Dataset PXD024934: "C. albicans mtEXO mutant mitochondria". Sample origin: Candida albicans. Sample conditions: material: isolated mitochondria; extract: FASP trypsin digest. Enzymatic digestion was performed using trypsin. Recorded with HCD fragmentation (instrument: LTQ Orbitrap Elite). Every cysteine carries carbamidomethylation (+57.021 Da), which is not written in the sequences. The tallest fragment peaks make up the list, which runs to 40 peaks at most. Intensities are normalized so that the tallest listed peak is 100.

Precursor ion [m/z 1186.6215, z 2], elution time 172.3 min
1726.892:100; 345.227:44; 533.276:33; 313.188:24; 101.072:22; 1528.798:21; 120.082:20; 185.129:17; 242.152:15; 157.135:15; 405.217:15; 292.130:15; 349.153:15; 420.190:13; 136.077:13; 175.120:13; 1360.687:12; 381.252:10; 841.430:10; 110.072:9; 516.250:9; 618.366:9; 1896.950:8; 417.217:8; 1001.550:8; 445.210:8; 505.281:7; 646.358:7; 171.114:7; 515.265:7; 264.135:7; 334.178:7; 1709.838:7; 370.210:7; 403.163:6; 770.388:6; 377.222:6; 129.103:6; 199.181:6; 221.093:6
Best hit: AIQYGIPTPAFSTALAFYDGLR
Match confidence: confident
Modifications: none; Theoretical neutral mass: 2371.2212 Da; Intensity explained: 85%; Bonds covered: 10 of 21; Stretches of unproven order: A1-I2, Y4-G5, P7-T8, P9-A10, F11-L15, F17-D19, G20-L21
Annotated peaks: 101.072 = Q immonium | 120.082 = F immonium | 136.077 = Y immonium | 157.135 = a2+ | 171.114 = internal GI | 175.120 = y1+ | 185.129 = b2+ | 221.093 = internal YG | 242.152 = internal IQ | 264.135 = internal QY-CO | 292.130 = internal QY | 313.188 = b3+ | 334.178 = internal YGI | 345.227 = y3+ | 349.153 = internal QYG | 405.217 = internal IQY | 417.217 = internal TPAF | 505.281 = a5+ | 515.265 = b5-H2O+ | 516.250 = b5-NH3+ | 533.276 = b5+ | 618.366 = a6+ | 646.358 = b6+ | 770.388 = y6+ | 841.430 = y7+ | 1360.687 = y12+ | 1528.798 = y14+ | 1709.838 = y16-NH3+ | 1726.892 = y16+